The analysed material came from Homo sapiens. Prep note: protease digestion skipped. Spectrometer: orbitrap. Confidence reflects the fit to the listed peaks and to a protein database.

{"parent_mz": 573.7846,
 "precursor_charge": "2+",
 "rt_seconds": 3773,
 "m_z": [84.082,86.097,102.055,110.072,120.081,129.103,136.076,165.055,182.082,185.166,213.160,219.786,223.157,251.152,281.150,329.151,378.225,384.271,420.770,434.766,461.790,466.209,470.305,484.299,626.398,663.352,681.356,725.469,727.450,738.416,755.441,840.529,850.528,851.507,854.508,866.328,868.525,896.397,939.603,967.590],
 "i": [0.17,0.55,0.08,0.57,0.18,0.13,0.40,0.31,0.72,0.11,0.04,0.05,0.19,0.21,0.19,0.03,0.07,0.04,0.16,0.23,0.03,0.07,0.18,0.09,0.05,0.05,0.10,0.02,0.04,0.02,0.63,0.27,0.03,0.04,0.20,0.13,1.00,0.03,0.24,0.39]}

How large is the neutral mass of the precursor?
1145.555 Da. Working: subtract the proton mass 1.00728 from the m/z, then multiply by 2.

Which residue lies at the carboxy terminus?
Tyrosine, written Y.

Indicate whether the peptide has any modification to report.
None.

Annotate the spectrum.
- y_1 +Y, 182.082
- y_2 +F, 329.151
- y_3 +H, 466.209
- b_2 +HL, 251.152
- b_6, 681.356
- b_6-H2O, 663.352
- a_2, 223.157
- immonium L/I, 86.097
- immonium E, 102.055
- immonium H, 110.072
- immonium F, 120.081
- immonium Y, 136.076

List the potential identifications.
HLSELTHFY [0.99]

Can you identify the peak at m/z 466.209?
mz=466.209; ion=y_3; description=the last 3 residues (HFY), charge 1+

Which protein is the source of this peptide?
Uncharacterized protein KIAA0232 (KIAA0232, Q92628), residues 502 to 510.

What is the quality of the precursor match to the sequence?
A theoretical m/z of 573.7826 puts the error at +3.6 ppm.